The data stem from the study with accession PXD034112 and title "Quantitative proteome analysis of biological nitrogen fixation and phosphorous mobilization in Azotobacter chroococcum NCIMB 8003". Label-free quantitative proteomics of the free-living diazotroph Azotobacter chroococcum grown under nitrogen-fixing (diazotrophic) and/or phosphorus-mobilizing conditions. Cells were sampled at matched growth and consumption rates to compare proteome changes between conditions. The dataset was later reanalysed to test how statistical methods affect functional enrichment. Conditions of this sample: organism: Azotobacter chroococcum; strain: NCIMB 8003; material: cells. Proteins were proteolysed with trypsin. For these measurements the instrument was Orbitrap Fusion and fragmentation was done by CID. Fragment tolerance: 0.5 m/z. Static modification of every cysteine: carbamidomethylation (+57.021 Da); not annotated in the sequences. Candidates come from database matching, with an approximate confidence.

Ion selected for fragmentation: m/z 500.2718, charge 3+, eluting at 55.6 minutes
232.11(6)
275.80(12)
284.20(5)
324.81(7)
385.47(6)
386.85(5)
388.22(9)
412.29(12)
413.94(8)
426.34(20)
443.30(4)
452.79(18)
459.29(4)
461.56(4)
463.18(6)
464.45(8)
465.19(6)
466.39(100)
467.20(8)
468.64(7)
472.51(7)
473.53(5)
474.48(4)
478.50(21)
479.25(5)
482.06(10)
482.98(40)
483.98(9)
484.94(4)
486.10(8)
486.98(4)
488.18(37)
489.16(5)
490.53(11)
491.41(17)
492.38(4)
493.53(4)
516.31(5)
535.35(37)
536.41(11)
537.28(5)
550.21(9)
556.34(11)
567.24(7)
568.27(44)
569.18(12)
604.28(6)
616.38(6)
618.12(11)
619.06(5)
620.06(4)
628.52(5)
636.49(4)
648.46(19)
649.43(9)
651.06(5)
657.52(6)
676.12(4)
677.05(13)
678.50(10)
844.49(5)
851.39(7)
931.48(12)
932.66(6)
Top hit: HQQSSPWLFGAIK (confidence 99%)
PTMs: none
Formula: C70H103N19O18
Precursor error: +13.8 ppm
Explained intensity: 50%
Backbone bonds with an ion: 5 of 12
Neutral mass: 1497.794 Da
Assignments:
- y4, 388.22
- b7(2+), 426.34
- b4-H2O, 463.18
- y8(2+), 466.39
- b8(2+), 482.98
- y5, 535.35
- y5 iso1, 536.41
- b5-H2O, 550.21
- b9(2+), 556.34
- b5, 568.27
- b5 iso1, 569.18
- y6, 648.46
- y6 iso1, 649.43
- b12(2+), 677.05
- b7, 851.39
- y8, 931.48
- y8 iso1, 932.66